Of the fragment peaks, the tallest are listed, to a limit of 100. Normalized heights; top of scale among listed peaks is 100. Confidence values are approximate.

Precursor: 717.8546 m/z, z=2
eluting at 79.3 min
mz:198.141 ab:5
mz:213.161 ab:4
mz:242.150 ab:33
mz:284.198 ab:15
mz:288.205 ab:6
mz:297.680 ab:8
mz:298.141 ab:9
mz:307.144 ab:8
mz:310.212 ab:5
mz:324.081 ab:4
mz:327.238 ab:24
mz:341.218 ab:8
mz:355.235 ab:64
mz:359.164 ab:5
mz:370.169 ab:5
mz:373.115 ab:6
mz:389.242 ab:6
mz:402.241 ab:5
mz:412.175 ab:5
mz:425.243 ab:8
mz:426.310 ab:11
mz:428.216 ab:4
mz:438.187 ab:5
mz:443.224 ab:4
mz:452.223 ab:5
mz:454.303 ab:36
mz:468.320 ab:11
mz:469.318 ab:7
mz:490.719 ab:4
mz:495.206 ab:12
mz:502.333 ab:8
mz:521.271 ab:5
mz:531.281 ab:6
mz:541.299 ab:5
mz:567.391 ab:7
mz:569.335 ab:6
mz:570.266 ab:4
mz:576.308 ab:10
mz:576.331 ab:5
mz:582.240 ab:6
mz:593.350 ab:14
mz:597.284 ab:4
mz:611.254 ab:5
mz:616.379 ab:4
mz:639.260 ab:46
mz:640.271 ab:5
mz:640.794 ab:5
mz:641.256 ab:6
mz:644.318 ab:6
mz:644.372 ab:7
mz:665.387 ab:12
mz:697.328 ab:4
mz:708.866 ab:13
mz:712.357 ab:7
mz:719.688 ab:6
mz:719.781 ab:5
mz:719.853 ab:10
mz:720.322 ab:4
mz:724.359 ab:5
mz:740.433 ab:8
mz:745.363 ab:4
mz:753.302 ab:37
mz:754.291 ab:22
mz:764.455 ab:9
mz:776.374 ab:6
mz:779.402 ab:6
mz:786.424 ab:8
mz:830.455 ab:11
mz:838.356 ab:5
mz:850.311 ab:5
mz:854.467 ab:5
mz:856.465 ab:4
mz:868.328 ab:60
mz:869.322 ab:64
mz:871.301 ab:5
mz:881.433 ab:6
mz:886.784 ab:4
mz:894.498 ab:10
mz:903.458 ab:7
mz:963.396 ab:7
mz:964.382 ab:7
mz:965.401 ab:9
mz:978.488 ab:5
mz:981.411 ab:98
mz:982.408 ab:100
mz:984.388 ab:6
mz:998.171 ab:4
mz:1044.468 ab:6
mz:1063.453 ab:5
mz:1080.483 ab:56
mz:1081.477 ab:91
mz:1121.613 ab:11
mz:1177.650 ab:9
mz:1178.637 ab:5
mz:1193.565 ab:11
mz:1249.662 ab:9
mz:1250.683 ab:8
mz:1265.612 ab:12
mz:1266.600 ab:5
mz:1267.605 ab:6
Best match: VAALVIDNGSGMC[+57.0215]K [50%]; or VAAIVIDNGSGMC[+57.0215]K [50%]
Leucine and isoleucine cannot be told apart here.
Measured neutral mass: 1433.695 Da
Annotated peaks under the best match:
b(3): 242.15
internal ALV: 284.20
y(2): 307.14
a(4): 327.24
b(4): 355.24
a(5): 426.31
y(3): 438.19
b(5): 454.30
y(4): 495.21
b(6): 567.39
y(5): 582.24
y(11)^2+: 597.28
y(6): 639.26
y(7): 753.30
y(8)-H2O: 850.31
y(8): 868.33
y(9)-H2O: 963.40
y(9)-NH3: 964.38
y(9): 981.41
y(9) isotope: 982.41
y(10)-NH3: 1063.45
y(10): 1080.48
y(11): 1193.57

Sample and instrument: Sampled organism(s): Adineta vaga. Conditions of this sample: material: whole animal soluble protein extract. The digest was prepared with trypsin. Mass spectrometer used: timsTOF Pro.